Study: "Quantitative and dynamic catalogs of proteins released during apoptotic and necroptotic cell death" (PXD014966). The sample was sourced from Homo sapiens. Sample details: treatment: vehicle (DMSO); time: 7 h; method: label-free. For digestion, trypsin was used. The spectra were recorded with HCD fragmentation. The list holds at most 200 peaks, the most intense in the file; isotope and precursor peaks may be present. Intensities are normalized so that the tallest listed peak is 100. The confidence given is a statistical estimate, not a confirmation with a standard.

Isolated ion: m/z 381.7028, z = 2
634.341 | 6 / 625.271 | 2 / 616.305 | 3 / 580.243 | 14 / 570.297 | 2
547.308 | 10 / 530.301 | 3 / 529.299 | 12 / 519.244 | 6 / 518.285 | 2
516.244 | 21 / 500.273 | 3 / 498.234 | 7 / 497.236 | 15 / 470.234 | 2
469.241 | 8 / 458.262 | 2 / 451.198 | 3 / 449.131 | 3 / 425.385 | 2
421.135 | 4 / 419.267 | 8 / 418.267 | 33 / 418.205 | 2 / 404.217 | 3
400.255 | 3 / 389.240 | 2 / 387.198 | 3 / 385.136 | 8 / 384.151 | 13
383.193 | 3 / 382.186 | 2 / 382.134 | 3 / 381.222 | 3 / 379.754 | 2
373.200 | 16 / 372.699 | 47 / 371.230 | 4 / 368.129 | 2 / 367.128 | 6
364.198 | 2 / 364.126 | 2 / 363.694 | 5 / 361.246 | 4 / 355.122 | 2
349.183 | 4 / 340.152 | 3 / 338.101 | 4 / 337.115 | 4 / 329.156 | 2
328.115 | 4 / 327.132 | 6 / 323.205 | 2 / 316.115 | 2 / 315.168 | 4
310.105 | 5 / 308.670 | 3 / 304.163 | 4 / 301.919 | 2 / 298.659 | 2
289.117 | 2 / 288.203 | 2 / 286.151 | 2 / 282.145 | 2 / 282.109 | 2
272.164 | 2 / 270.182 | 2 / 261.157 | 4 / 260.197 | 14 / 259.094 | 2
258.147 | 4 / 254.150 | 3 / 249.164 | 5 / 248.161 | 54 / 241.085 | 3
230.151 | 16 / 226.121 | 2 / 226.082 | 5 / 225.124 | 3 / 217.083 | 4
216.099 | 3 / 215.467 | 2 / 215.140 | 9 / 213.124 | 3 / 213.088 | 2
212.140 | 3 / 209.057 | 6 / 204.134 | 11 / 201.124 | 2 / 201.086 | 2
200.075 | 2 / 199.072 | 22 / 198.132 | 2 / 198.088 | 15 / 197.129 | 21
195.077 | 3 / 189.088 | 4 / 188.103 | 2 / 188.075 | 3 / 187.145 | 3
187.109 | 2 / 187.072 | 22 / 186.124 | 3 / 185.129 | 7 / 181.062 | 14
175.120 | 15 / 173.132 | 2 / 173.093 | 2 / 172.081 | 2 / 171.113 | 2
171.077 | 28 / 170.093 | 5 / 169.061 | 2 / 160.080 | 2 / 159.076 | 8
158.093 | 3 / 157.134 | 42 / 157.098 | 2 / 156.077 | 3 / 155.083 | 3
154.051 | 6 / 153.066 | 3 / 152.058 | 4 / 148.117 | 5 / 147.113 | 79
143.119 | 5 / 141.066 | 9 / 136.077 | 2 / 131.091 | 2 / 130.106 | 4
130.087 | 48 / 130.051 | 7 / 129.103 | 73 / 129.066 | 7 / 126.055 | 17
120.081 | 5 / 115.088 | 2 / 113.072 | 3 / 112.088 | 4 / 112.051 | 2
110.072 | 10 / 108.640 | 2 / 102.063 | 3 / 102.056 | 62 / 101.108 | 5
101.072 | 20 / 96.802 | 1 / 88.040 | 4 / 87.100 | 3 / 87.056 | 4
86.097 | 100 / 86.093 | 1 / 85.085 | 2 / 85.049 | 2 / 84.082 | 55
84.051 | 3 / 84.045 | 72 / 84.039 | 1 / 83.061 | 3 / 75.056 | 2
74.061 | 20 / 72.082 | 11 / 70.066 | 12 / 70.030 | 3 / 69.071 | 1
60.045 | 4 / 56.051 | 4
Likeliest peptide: QSEGLTK (0.99)
Chemical formula: C31H55N9O13
Calculated monoisotopic mass: 761.3919 Da
Bond coverage: 6 of 6
Peak annotations: 147.11 = y1 | 248.16 = y2 | 361.25 = y3 | 418.27 = y4 | 547.31 = y5 | 634.34 = y6 | 216.10 = b2 | 616.31 = b6 | 129.10 = y1-18 | 130.09 = y1-17 | 230.15 = y2-18 | 400.26 = y4-18 | 201.12 = y4-17(2+) | 529.30 = y5-18 | 308.67 = y6-18(2+) | 198.09 = b2-18 | 199.07 = b2-17 | 327.13 = b3-18 | 328.12 = b3-17 | 384.15 = b4-18 | 385.14 = b4-17 | 497.24 = b5-18 | 101.07 = a1 | 188.10 = a2 | 372.70 = parent-18(2+) | 254.15 = int(GLT-18) | 272.16 = int(GLT) | 60.05 = imm. S | 74.06 = imm. T | 84.05 = imm. E-18 | 84.08 = imm. K-17 | 86.10 = imm. L/I | 101.11 = imm. K | 102.06 = imm. E | 85.05 = imm. E-18+i | 85.09 = imm. K-17+i | 87.10 = imm. L/I+i | 130.11 = y1-18+i | 131.09 = y1-17+i | 148.12 = y1+i | 200.08 = b2-17+i | 249.16 = y2+i | 373.20 = parent-18(2+)+i | 419.27 = y4+i | 498.23 = b5-18+i | 530.30 = y5-18+i